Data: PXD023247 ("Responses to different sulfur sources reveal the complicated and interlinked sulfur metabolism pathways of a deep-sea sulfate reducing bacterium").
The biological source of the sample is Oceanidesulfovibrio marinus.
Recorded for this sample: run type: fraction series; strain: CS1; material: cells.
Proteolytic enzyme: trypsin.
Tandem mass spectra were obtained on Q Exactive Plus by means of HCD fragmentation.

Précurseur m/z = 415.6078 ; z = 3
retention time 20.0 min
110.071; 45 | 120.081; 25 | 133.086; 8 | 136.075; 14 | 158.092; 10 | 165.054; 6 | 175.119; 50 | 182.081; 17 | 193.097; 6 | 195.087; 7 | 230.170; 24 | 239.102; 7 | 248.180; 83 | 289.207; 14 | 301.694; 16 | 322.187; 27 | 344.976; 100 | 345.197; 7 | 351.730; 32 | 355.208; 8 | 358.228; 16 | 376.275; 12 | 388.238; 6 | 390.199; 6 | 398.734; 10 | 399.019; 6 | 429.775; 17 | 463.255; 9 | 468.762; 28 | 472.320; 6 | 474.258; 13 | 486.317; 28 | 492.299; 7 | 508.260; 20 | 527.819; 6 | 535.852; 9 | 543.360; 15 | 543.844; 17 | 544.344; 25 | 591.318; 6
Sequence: (tmt)-K(tmt)DGVLVR [good, 95%]
Elemental formula: C50[13C]8H103N13[15N]2O14
Theoretical neutral mass: 1243.8018 Da
Fragment annotation: 158.092: y1-NH3, 175.119: y1, 230.170: whole tag, 351.730: b2 2+, 429.775: b4 2+, 486.317: b5 2+, 535.852: b6 2+, 543.360: y5